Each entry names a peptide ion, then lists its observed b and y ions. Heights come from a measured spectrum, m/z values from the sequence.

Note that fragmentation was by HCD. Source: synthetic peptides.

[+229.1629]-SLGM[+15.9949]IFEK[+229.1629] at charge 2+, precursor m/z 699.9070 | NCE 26
m/z 317.20 rel 76 annotation b1
m/z 376.28 rel 100 annotation y1
m/z 430.29 rel 68 annotation b2
m/z 487.31 rel 35 annotation b3
m/z 505.32 rel 46 annotation y2
m/z 634.34 rel 26 annotation b4
m/z 652.39 rel 74 annotation y3
m/z 747.43 rel 32 annotation b5
m/z 765.47 rel 33 annotation y4
m/z 894.50 rel 15 annotation b6
m/z 912.51 rel 9 annotation y5
m/z 969.53 rel 37 annotation y6
m/z 1023.54 rel 35 annotation b7
m/z 1082.61 rel 21 annotation y7

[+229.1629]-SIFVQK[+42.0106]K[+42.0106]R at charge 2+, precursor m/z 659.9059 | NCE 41
m/z 175.12 rel 99 annotation y1
m/z 317.20 rel 100 annotation b1
m/z 345.22 rel 16 annotation y2
m/z 430.29 rel 69 annotation b2
m/z 487.80 rel 2 annotation b6++
m/z 515.33 rel 15 annotation y3
m/z 577.35 rel 95 annotation b3
m/z 643.39 rel 19 annotation y4
m/z 676.42 rel 53 annotation b4
m/z 742.46 rel 18 annotation y5
m/z 804.48 rel 37 annotation b5
m/z 889.53 rel 32 annotation y6
m/z 974.59 rel 12 annotation b6
m/z 1002.61 rel 15 annotation y7

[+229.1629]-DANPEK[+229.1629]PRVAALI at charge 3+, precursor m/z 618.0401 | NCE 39
m/z 132.10 rel 20 annotation y1
m/z 245.19 rel 12 annotation y2
m/z 345.20 rel 44 annotation b1
m/z 416.23 rel 20 annotation b2
m/z 530.28 rel 68 annotation b3
m/z 548.87 rel 24 annotation y8++
m/z 557.32 rel 100 annotation b6++
m/z 661.92 rel 32 annotation y10++
m/z 718.94 rel 8 annotation y11++
m/z 739.48 rel 24 annotation y7
m/z 754.46 rel 28 annotation y12++
m/z 756.37 rel 20 annotation b5
m/z 768.95 rel 16 annotation b10++
m/z 804.47 rel 20 annotation b11++
m/z 861.01 rel 8 annotation b12++
m/z 1096.74 rel 4 annotation y8
m/z 1322.84 rel 8 annotation y10